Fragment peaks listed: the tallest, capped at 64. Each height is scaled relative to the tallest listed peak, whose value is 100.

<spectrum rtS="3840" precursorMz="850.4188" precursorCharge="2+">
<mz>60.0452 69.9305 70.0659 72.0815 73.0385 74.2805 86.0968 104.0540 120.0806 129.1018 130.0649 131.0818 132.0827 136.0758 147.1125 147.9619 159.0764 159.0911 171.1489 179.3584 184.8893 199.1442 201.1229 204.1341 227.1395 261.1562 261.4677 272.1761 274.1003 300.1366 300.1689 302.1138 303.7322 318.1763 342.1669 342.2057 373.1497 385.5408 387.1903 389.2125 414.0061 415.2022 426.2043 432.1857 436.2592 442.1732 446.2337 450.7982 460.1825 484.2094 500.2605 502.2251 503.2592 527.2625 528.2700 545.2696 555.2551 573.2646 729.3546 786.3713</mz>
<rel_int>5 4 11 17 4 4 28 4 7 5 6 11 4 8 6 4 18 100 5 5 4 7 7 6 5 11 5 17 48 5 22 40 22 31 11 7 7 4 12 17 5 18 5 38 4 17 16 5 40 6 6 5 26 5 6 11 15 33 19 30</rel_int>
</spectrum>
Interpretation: SADWLIDLGPEGGAGGGK
Match confidence: confident
Modified residues: none | Formula: C74H114N20O26 | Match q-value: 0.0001 | Species: Fructobacillus tropaeoli | Order not fixed by the main ion series: S1-A2, I6-L8, P10-E11
Identified fragments: y1 = 147.1125 | y2 = 204.1341 | y3 = 261.1562 | y4 = 318.1763 | y5 = 389.2125 | y6 = 446.2337 | y7 = 503.2592 | y9 = 729.3546 | y10 = 786.3713 | b2 = 159.0764 | b3 = 274.1003 | b4 = 460.1825 | b5 = 573.2646 | y1-H2O = 129.1018 | b4-H2O = 442.1732 | b5-H2O = 555.2551 | a1 = 60.0452 | a2 = 131.0818 | a4 = 432.1857 | a5 = 545.2696 | internal-WL-CO = 272.1761 | internal-WL = 300.1689 | internal-DW = 302.1138 | internal-ADW = 373.1497 | Imm-P = 70.0659 | Imm-L/I = 86.0968 | Imm-W = 159.0911

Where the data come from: The biological material was derived from Fructobacillus tropaeoli. Sample details: strain: CRL 2034; material: cell-free extract; medium: MRSf; time: 24 h growth; extract: size-exclusion chromatography selenium peak fraction, trypsin digest. Protease for the digest: trypsin. The fragmentation method was HCD, and the measurements were made on Q Exactive HF.